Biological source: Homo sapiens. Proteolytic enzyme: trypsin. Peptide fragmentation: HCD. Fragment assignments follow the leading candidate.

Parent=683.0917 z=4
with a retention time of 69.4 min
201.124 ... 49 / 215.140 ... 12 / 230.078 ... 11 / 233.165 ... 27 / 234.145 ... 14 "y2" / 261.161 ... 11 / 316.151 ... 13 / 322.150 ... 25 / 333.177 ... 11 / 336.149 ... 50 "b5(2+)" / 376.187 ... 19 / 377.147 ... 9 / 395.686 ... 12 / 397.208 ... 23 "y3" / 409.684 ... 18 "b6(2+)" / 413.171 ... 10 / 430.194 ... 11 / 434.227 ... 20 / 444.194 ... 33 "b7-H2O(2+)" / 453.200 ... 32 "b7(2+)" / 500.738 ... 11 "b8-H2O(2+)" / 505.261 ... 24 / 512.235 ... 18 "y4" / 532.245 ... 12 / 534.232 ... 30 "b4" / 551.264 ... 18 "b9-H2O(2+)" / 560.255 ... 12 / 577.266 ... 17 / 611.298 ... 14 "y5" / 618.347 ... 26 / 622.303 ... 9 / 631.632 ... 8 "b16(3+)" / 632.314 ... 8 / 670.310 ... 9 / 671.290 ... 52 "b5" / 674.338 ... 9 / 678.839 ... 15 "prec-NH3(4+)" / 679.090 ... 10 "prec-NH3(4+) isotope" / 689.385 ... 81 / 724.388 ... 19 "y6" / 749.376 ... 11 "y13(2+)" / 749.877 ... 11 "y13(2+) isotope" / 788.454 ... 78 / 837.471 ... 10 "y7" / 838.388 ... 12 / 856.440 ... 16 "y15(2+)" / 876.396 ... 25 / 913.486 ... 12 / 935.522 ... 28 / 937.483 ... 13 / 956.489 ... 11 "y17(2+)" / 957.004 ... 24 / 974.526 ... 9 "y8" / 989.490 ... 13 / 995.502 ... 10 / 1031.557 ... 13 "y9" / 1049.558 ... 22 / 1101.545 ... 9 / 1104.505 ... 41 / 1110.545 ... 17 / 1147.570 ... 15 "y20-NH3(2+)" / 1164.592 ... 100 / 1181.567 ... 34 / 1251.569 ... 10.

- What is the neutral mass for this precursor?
  (m/z − 1.00728) × 4 = 2728.338 Da.

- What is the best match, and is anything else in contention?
  1. DRFN[Deamidated]HFSLTLNTNHGHILVDYSK - 95%